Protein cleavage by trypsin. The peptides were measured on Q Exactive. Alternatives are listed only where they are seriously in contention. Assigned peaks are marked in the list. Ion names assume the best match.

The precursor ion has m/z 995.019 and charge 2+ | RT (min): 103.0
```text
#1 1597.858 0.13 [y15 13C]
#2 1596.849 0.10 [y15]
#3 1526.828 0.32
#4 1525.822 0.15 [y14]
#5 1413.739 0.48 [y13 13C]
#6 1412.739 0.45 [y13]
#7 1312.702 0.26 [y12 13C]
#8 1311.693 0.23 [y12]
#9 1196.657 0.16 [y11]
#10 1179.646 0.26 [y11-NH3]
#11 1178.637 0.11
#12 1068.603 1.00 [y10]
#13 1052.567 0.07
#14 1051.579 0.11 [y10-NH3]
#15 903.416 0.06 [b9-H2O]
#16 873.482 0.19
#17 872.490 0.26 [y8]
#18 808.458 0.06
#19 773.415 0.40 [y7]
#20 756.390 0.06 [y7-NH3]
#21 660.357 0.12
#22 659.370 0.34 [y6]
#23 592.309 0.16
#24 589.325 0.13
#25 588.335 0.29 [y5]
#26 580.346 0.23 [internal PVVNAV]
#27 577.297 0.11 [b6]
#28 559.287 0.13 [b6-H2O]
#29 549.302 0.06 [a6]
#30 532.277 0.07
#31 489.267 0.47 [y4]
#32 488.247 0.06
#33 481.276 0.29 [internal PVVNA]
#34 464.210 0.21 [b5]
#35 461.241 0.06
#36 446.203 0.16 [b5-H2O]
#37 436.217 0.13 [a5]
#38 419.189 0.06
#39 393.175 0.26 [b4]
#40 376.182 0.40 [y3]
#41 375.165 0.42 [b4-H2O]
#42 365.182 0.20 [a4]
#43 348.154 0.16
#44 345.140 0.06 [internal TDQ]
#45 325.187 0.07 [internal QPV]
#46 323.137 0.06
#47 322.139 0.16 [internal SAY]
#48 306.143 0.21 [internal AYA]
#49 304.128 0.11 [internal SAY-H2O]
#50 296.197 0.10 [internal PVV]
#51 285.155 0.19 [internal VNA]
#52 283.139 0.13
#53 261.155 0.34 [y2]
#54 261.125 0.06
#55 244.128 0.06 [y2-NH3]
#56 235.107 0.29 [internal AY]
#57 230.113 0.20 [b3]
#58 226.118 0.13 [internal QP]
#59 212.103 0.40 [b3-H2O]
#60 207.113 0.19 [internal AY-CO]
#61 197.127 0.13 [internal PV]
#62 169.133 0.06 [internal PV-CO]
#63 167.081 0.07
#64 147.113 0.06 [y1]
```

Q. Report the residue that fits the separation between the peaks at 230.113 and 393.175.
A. The gap equals 163.062 and corresponds to tyrosine (Y), which has a residue mass of 163.063.

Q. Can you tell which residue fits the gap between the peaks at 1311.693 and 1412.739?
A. Gap: 101.046 | Match: threonine (T) | Residue mass: 101.048

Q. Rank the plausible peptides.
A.
- ASAYALTDQPVVNAVIDNK - almost certain, 99%

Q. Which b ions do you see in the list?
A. b3, b4, b5 and b6.

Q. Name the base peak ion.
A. The peak at m/z 1068.603 is assigned to y10, which represents the last 10 residues (PVVNAVIDNK), charge 1+.

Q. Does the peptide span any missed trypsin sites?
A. No missed cleavages.

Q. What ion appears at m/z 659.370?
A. m/z 659.370 is y6: the last 6 residues (AVIDNK), charge 1+.